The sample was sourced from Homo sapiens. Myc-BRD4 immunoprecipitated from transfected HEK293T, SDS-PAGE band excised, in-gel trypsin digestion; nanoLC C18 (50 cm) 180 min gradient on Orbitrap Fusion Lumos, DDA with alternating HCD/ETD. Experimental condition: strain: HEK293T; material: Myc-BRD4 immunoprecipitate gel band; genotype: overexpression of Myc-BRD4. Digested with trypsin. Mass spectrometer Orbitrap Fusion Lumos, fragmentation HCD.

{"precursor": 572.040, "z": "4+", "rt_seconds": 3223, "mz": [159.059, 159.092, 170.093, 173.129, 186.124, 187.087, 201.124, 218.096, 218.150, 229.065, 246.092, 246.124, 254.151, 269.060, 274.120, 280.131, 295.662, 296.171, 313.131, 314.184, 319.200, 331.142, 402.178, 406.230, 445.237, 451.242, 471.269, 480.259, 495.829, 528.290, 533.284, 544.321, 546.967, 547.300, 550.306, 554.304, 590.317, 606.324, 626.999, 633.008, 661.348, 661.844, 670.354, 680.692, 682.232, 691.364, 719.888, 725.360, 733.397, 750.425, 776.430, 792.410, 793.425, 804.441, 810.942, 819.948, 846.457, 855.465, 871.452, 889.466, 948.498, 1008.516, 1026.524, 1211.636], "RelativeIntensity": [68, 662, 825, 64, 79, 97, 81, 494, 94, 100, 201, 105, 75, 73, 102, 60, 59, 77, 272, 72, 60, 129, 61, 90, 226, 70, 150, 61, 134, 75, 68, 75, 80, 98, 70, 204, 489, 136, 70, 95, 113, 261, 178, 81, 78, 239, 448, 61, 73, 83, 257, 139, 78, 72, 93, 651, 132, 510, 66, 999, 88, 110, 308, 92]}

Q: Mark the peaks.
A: 218.15: y2, 319.20: y3, 406.23: y4, 590.32: y6, 295.66: y6++, 691.36: y7, 792.41: y8, 889.47: y9, 445.24: y9++, 1026.52: y10, 1211.64: y11, 606.32: y11++, 670.35: y12++, 719.89: y13++, 480.26: y13+++, 776.43: y14++, 819.95: y15++, 546.97: y15+++, 855.47: y16++, 948.50: y17++, 680.69: y19+++, 246.09: b2, 201.12: y2-NH3, 871.45: y9-H2O, 1008.52: y10-H2O, 661.35: y12-H2O++, 661.84: y12-NH3++, 810.94: y15-H2O++, 846.46: y16-H2O++, 229.07: b2-NH3, 218.10: a2, 246.12: internal-SW-CO, 274.12: internal-SW, 313.13: internal-GSW-H2O, 314.18: internal-QK[Carbamidomethyl], 331.14: internal-GSW, 402.18: internal-GSWA, 451.24: internal-QK[Carbamidomethyl]H, 159.09: imm. W, 547.30: y15+++ iso1

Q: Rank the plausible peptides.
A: NMGSWASLVQK[Carbamidomethyl]HPTTPSSTAK (fairly high, 90%)

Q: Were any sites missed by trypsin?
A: Missed cleavages: none.

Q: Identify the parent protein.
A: Bromodomain-containing protein 4 (BRD4, O60885), residues 1198 to 1218.